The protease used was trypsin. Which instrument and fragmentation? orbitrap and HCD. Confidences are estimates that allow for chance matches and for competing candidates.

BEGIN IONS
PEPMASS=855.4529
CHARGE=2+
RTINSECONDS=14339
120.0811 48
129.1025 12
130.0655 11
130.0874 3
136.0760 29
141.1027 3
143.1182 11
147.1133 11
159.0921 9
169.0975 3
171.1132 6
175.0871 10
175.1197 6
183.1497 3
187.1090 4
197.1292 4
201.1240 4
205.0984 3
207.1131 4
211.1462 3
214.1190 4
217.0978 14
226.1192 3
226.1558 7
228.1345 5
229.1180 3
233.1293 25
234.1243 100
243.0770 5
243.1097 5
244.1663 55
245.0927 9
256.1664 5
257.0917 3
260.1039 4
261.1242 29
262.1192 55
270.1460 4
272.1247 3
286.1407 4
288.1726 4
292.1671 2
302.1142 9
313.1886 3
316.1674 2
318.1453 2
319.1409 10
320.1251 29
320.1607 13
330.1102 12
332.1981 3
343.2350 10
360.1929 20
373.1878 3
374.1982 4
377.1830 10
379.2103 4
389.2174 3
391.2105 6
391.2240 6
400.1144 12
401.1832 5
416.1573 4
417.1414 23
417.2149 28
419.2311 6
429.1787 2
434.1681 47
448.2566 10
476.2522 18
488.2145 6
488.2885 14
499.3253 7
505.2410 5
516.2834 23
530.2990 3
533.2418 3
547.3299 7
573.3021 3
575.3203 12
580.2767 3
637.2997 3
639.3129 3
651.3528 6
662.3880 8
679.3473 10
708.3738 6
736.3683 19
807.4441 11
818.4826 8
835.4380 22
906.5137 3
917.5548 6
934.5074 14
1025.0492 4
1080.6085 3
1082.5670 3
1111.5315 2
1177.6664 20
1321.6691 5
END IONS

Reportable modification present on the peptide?
No, there is none to report.

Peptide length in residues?
Its length is 16 residues.

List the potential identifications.
* NFGDVPYVGVYGVVPK (prob. 99%)

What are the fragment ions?
120.0811 is Imm-F, 129.1025 is y1-H2O, 130.0874 is y1-NH3, 136.0760 is Imm-Y, 147.1133 is y1, 197.1292 is internal VP, 205.0984 is internal FG, 226.1558 is y2-H2O, 233.1293 is internal PY-CO, 234.1243 is a2, 244.1663 is y2, 245.0927 is b2-NH3, 256.1664 is internal VGV, 261.1242 is internal PY, 262.1192 is b2, 272.1247 is internal GDV, 302.1142 is b3-NH3, 319.1409 is b3, 320.1251 is internal FGD, 320.1607 is internal YVG, 343.2350 is y3, 360.1929 is internal VPY, 377.1830 is internal GVYG, 416.1573 is b4-H2O, 417.1414 is b4-NH3, 417.2149 is internal PYVG, 419.2311 is internal YVGV, 434.1681 is b4, 499.3253 is y5, 505.2410 is a5, 516.2834 is internal PYVGV, 533.2418 is b5, 662.3880 is y6, 679.3473 is internal PYVGVY, 818.4826 is y8, 917.5548 is y9, 1080.6085 is y10, 1177.6664 is y11

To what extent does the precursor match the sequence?
Since the calculated m/z is 855.4485, the error works out to +5.1 ppm.

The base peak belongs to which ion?
The peak at m/z 234.1243 comes from a2, that is, the first 2 residues (NF), charge 1+, minus CO.

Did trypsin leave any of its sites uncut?
There are none.

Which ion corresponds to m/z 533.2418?
Peak m/z 533.2418 -> b5: the first 5 residues (NFGDV), charge 1+.